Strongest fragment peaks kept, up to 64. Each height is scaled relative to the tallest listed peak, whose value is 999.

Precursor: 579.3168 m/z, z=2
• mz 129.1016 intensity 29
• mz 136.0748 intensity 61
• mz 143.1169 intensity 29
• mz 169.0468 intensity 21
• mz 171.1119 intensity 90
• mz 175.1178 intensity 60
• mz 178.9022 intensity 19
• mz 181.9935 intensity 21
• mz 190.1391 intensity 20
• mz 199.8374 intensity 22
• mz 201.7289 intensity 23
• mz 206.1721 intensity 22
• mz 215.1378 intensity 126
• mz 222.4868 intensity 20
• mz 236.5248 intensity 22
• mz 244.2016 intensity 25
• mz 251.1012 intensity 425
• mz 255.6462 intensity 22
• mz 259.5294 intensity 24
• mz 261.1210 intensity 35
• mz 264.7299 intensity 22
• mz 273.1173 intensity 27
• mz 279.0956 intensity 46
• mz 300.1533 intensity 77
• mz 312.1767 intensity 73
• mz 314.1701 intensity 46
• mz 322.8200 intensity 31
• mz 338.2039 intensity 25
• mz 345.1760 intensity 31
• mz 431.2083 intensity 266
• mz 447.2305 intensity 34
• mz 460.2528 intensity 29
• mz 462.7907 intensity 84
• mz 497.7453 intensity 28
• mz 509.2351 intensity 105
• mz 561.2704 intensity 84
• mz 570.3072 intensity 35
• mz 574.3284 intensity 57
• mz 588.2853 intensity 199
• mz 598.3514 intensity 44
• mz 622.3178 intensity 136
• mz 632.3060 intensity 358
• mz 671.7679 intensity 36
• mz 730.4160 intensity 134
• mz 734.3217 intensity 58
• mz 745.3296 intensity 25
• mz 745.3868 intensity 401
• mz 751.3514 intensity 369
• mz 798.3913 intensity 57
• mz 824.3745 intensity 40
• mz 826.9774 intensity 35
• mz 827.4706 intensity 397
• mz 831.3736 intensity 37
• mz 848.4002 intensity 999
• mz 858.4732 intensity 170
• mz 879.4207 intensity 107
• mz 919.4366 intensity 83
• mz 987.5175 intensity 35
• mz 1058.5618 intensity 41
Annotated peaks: a2 = 143.1169; b2 = 171.1119; y1 = 175.1178; internal-ANS = 273.1173; b3 = 300.1533; internal-AEL = 314.1701; y4 = 447.2305; y5 = 561.2704; precursor-18^2+ = 570.3072; y6 = 632.3060; y7 = 745.3868; y8 = 858.4732; y9 = 987.5175; y10 = 1058.5618
Top hit: VAELLANSNAR (0.99)
PTMs: none | Cleavages seen: 8 of 10 | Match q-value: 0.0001 | Measured neutral mass: 1156.619 Da | Order not fixed by the main ion series: S8-A10

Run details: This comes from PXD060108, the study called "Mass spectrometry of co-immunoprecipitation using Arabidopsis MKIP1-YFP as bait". Organism(s): Arabidopsis thaliana. The sample: strain: Col-0; extract: anti-YFP co-immunoprecipitate. Proteins were cut into peptides with trypsin. Spectrometer: Q Exactive. Fragment m/z values are singly charged equivalents where a charge could be assigned, and as recorded otherwise.